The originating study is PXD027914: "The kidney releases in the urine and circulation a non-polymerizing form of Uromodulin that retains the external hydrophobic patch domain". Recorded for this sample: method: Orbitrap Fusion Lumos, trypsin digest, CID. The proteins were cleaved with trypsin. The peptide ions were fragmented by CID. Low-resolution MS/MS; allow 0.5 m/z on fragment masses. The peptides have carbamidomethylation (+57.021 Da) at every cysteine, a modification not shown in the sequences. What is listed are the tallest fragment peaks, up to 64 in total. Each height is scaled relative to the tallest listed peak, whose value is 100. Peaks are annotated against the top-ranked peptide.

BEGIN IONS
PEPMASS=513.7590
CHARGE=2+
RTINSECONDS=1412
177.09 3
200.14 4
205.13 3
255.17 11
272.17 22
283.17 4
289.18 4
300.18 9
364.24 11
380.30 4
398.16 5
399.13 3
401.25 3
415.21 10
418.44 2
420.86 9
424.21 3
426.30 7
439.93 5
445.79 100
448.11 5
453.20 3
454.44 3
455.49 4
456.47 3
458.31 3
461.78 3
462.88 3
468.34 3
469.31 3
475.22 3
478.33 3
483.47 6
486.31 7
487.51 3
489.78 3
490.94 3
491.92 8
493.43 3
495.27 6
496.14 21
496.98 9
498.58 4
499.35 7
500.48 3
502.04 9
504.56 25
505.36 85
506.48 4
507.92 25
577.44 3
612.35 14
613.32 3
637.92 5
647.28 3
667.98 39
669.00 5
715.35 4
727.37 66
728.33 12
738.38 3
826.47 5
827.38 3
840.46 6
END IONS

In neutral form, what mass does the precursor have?
The m/z less the proton mass (1.00728), all multiplied by 2, is 1025.503 Da.

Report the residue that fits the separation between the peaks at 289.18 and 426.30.
Peak-to-peak difference 137.12; matches histidine (H), residue mass 137.06.

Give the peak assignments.
289.18: y2+ +NR; 426.30: y3+ +H; 612.35: y5+ +VS; 727.37: y6+ +D; 364.24: y6++; 840.46: y7+ +L; 420.86: y7++; 300.18: b2+ +WL; 415.21: b3+ +D; 738.38: b6+ +VSH; 495.27: y4-H2O+; 486.31: a4+; 272.17: a2+ or y2-NH3+; 504.56: precursor-H2O++; 613.32: y5+ M+1; 728.33: y6+ M+1

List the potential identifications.
WLDVSHNR [0.98]

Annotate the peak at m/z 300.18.
The signal at m/z 300.18 is annotated b2+: the first 2 residues (WL), charge 1+.